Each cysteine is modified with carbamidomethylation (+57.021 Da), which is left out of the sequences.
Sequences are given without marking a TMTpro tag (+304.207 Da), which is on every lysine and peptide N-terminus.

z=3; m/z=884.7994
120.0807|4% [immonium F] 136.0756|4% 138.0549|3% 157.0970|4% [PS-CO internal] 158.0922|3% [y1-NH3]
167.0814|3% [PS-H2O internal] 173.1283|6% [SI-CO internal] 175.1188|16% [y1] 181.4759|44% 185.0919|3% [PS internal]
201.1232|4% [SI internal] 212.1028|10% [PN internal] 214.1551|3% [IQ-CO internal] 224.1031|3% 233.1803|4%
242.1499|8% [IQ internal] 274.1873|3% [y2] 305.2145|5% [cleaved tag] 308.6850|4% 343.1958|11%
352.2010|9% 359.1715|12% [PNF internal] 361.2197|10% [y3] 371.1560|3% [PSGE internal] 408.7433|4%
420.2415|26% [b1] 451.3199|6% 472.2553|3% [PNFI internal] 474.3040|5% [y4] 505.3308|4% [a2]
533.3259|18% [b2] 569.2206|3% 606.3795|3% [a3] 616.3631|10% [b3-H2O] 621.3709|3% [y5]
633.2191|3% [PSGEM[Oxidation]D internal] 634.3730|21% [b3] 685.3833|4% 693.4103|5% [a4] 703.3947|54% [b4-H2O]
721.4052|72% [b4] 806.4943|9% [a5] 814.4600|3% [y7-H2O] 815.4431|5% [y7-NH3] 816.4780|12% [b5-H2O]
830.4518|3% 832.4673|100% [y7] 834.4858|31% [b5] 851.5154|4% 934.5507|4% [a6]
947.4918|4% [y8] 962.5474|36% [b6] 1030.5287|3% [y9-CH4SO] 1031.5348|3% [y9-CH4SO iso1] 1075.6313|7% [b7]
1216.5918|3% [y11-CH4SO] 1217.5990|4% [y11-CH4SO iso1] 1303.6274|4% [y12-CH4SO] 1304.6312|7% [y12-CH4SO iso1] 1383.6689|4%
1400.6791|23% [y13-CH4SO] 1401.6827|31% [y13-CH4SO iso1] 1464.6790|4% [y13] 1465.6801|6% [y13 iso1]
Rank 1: DLTSIQLLPSGEM[Oxidation]DPNFISVR
Conf.: 99%
Elemental formula: C110[13C]7H191N27[15N]2O38S
Theoretical neutral mass: 2651.3801 Da
Share of listed intensity explained: 85%
Bonds covered: 15 of 20
Neutral mass: 2651.376 Da

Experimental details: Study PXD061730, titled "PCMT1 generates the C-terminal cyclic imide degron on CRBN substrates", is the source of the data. The study's record names Homo sapiens and Mus musculus. Recorded for this sample: run type: fraction series; material: hippocampus; tmt channels: wild type and Crbn knockout mice (4 each); fraction: 14. Digestion enzyme: trypsin. MS instrument: Orbitrap Eclipse | fragmentation: HCD.